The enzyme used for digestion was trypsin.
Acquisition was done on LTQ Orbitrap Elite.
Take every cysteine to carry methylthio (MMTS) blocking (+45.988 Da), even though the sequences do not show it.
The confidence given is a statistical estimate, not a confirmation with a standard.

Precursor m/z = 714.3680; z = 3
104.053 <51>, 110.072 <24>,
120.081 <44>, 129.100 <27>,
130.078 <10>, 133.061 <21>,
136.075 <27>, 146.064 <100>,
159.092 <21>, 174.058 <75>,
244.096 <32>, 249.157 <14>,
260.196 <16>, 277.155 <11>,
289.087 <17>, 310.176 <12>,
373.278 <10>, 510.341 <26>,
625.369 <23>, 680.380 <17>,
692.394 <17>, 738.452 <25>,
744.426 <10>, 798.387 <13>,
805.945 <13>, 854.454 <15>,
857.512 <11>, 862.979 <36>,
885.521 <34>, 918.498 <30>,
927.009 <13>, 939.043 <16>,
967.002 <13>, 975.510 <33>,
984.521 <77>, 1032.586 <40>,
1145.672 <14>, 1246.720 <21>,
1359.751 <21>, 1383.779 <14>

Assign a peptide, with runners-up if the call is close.
[+42.0106]-MDQNNLHTLFFIDHILK, high

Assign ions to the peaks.
104.053  imm. M
110.072  imm. H
120.081  imm. F
146.064  a1
174.058  b1
260.196  y2
289.087  b2
373.278  y3
510.341  y4
625.369  y5
692.394  y11 2+
738.452  y6
862.979  y14 2+
885.521  y7
918.498  y15-NH3 2+
927.009  y15 2+
975.510  y16-H2O 2+
984.521  y16 2+
1032.586  y8
1145.672  y9
1246.720  y10
1383.779  y11

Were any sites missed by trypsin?
There are none.

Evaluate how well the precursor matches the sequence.
A theoretical m/z of 714.3665 puts the error at +2.2 ppm.